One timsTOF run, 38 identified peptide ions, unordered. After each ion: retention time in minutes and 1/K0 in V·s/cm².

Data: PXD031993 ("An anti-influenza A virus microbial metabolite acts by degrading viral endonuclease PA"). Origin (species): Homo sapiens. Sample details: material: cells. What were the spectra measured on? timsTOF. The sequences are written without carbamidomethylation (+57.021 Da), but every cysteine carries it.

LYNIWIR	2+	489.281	55.7	0.844
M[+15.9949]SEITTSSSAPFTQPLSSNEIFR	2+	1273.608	65.7	1.310
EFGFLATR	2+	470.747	49.0	0.825
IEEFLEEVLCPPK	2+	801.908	77.2	1.093
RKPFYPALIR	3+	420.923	28.6	0.803
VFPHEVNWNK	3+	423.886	28.8	0.774
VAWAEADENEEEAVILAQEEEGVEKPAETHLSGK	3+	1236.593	59.3	1.207
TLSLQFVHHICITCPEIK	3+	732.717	58.5	1.022
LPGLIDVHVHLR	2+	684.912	49.4	1.045
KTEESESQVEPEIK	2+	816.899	13.2	1.045
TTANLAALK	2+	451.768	35.4	0.828
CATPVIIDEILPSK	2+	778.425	70.4	1.046
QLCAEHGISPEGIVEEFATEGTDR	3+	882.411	74.0	1.009
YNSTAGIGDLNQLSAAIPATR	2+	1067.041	64.9	1.217
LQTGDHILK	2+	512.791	14.0	0.892
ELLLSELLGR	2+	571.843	81.2	0.915
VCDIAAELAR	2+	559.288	39.1	0.890
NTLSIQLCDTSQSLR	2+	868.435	48.4	1.094
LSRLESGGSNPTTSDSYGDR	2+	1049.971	23.3	1.197
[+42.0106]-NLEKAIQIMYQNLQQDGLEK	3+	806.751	51.4	0.969
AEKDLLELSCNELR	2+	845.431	45.9	1.089
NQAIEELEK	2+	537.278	21.9	0.877
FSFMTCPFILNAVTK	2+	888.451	84.0	1.118
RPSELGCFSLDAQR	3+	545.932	37.3	0.807
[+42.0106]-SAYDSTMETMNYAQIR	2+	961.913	39.9	1.127
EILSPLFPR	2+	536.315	62.0	0.870
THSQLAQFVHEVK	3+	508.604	27.4	0.840
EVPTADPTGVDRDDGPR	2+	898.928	18.7	1.084
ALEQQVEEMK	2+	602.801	25.4	0.952
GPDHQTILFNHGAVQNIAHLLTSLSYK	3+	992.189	79.2	1.075
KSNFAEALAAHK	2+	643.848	16.7	0.975
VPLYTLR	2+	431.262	36.1	0.830
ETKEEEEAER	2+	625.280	6.6	0.936
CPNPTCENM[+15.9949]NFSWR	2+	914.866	34.9	1.091
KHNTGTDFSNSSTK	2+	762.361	6.7	1.018
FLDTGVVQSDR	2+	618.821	31.9	0.941
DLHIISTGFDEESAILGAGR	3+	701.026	71.1	0.912
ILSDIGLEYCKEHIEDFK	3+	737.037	50.6	0.983